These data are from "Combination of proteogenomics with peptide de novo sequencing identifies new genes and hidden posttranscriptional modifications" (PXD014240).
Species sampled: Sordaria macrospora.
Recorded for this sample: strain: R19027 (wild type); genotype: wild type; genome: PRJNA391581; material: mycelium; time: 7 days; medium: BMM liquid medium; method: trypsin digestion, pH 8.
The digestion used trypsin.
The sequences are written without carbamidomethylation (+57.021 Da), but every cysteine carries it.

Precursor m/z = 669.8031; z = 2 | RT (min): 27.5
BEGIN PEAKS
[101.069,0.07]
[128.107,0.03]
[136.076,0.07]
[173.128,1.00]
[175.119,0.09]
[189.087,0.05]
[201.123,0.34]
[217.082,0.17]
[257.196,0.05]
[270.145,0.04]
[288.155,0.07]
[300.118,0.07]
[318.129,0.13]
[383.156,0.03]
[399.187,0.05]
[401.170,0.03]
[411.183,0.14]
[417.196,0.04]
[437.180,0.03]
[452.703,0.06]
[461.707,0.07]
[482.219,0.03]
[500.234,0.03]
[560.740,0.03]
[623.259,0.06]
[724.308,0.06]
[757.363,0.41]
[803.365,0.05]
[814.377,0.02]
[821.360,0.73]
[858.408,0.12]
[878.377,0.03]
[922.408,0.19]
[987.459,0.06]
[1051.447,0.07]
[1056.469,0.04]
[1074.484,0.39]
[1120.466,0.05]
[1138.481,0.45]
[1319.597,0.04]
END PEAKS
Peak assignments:
m/z 175.119: y1
m/z 437.180: y3
m/z 623.259: y4
m/z 724.308: y5
m/z 821.360: y6
m/z 411.183: y6^2
m/z 922.408: y7
m/z 461.707: y7^2
m/z 1051.447: y8
m/z 1138.481: y9
m/z 201.123: b2
m/z 288.155: b3
m/z 417.196: b4
m/z 757.363: y6-64
m/z 858.408: y7-64
m/z 452.703: y7-18^2
m/z 1074.484: y9-64
m/z 1120.466: y9-18
m/z 560.740: y9-18^2
m/z 270.145: b3-18
m/z 399.187: b4-18
m/z 500.234: b5-18
m/z 173.128: a2
m/z 189.087: SE-28 internal
m/z 217.082: SE internal
m/z 300.118: SET-18 internal
m/z 318.129: SET internal
First choice: TVSETPTWM[Oxidation]DR (0.99)
Calculated mass: 1337.5922 Da
Precursor mass error: -0.4 ppm
Explained intensity: 90%
Backbone bonds with an ion: 8 of 10
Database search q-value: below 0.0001
From protein: Aldehyde dehydrogenase (SMACR_06187, A0A8S8ZXX4)
Residues: 453-463
Organism: Sordaria macrospora
Residues the ladder does not order: T1-V2, M9-D10